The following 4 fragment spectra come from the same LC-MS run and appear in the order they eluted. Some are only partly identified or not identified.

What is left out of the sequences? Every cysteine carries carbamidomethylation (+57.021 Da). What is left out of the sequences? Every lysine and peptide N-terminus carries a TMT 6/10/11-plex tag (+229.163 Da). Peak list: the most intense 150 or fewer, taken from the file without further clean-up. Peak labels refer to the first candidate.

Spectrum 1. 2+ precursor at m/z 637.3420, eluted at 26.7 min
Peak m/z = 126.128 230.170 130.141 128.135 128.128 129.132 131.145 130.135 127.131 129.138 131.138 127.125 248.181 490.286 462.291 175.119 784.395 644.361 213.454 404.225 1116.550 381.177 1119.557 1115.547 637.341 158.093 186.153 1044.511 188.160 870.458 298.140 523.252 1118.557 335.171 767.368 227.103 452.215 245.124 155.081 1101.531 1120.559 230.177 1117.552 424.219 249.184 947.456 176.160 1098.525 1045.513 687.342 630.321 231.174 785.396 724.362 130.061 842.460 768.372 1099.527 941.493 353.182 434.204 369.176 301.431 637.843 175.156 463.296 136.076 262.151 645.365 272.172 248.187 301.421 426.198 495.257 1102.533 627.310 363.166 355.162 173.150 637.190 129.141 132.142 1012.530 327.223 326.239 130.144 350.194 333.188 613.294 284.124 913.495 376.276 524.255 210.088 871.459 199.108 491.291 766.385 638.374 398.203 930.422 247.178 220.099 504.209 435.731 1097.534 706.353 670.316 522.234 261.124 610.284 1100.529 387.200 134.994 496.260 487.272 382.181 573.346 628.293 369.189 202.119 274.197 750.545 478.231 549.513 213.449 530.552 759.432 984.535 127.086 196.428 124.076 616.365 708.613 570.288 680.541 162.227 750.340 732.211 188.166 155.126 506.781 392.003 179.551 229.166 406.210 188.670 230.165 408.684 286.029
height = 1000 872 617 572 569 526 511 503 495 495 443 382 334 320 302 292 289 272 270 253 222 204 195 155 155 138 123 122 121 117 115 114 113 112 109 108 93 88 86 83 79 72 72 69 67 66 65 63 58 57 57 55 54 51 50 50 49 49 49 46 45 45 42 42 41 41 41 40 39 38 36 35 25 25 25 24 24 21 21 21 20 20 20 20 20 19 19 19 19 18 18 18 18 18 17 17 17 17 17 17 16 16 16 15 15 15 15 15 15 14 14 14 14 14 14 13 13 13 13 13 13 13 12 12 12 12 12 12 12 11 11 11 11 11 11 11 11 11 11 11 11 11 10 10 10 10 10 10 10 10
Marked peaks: no ion series assigned
Best match: unidentified
Neutral mass: 1272.669 Da

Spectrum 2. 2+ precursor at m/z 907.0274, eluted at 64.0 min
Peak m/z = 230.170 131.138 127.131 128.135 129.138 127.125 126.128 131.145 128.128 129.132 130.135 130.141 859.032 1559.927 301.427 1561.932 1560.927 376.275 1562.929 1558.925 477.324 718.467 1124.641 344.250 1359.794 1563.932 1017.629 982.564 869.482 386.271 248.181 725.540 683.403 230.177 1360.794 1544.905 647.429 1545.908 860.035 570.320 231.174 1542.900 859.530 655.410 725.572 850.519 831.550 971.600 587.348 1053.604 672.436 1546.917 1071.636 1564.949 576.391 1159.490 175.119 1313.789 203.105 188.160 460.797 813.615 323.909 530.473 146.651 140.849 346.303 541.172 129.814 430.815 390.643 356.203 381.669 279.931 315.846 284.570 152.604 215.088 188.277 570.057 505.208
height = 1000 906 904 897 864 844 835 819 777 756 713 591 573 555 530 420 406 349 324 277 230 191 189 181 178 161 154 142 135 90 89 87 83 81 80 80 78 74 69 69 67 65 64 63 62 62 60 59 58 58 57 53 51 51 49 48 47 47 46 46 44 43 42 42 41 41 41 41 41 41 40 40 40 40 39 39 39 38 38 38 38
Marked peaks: no ion series assigned
Best match: unidentified
Neutral mass: 1812.040 Da

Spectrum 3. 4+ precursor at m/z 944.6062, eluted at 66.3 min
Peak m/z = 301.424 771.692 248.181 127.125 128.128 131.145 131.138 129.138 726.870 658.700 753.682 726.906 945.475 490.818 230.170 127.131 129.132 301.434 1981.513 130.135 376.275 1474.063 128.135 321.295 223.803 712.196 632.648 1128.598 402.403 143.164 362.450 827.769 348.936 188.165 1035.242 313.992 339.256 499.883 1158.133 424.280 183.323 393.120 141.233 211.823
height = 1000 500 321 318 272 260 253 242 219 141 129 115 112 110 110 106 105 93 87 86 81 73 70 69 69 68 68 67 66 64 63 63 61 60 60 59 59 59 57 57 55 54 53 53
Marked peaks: no ion series assigned
Best match: none found
Neutral mass: 3774.396 Da

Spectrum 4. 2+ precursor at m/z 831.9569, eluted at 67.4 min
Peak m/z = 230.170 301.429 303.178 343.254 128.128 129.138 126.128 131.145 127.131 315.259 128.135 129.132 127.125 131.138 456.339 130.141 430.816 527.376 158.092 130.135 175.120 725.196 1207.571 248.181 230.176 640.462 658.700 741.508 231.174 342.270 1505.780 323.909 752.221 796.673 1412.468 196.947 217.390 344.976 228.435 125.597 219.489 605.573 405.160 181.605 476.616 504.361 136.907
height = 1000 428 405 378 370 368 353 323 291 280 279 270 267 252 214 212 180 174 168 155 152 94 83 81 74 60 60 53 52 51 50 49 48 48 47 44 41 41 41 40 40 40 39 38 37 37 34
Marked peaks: 230.170 -> intact tag, 303.178 -> y3, 343.254 -> b1, 128.128 -> tag reporter, 129.138 -> tag reporter, 126.128 -> tag reporter, 131.145 -> tag reporter, 127.131 -> tag reporter, 315.259 -> a1, 128.135 -> tag reporter, 129.132 -> tag reporter, 127.125 -> tag reporter, 131.138 -> tag reporter, 456.339 -> b2, 130.141 -> tag reporter, 527.376 -> b3, 158.092 -> y1-NH3, 130.135 -> tag reporter, 175.120 -> y1, 1207.571 -> y12, 640.462 -> b4, 741.508 -> b5, 231.174 -> intact tag isotope
Best match: ILALTSAQMSDAGR [90%]
Chemical formula: C67[13C]4H124N19[15N]O23S
Calculated monoisotopic mass: 1661.8973 Da
Mass error: +1.1 ppm
Source protein: Hemicentin-1 (Hmcn1, D3YXG0)
Neutral mass: 1661.899 Da

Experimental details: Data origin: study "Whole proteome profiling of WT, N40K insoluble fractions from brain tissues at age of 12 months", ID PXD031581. The sample analysed here came from Mus musculus. Sample details: run type: fraction series; material: hippocampus; time: 12 months of age; extract: RIPA-insoluble fraction (8 M urea, 2% SDS); tmt mix: wild type and N40K transgenic; fraction: 34. Enzyme: trypsin. MS instrument: Q Exactive HF | fragmentation: HCD.